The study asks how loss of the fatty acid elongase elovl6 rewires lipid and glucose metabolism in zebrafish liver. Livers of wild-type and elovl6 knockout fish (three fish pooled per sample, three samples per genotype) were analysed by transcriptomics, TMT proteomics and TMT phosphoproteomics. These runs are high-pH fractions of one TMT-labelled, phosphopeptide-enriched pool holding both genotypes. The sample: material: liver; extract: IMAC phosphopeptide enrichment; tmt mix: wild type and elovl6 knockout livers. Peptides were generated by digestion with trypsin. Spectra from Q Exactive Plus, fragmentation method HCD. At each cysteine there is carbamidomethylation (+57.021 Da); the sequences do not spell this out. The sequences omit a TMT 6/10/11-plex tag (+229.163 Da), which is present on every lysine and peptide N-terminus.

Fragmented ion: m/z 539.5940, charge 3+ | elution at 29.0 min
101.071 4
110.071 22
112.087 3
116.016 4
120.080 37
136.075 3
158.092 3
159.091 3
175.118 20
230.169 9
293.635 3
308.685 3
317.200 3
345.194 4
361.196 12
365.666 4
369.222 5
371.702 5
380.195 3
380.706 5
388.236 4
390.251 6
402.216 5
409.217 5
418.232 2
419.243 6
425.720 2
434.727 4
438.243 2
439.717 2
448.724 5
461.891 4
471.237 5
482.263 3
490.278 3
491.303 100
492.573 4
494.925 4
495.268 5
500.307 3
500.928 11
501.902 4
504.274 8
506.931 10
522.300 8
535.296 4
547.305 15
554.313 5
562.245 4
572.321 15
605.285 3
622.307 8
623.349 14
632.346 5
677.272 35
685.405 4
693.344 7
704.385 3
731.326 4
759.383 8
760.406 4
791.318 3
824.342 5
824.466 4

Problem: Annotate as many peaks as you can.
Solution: 110.07 -> imm H; 112.09 -> imm R-NH3; 120.08 -> imm F; 136.08 -> imm Y; 158.09 -> y1-NH3+; 175.12 -> y1+; 230.17 -> intact tag; 317.20 -> b1+; 371.70 -> y6-H2O++; 380.71 -> y6++; 409.22 -> y3+; 448.72 -> b6-H3PO4++; 506.93 -> precursor-H3PO4+++; 522.30 -> y4+; 547.31 -> b3-H3PO4+; 623.35 -> y5+; 759.38 -> b5-H3PO4+; 760.41 -> y6+

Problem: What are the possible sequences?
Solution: SFT[Phospho]PDHTIYAR
Confidence: confident, 98%
Alternative assignments: n/a

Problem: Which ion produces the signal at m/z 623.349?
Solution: m/z: 623.349 | Ion: y5+ | Description: the last 5 residues (TIYAR), charge 1+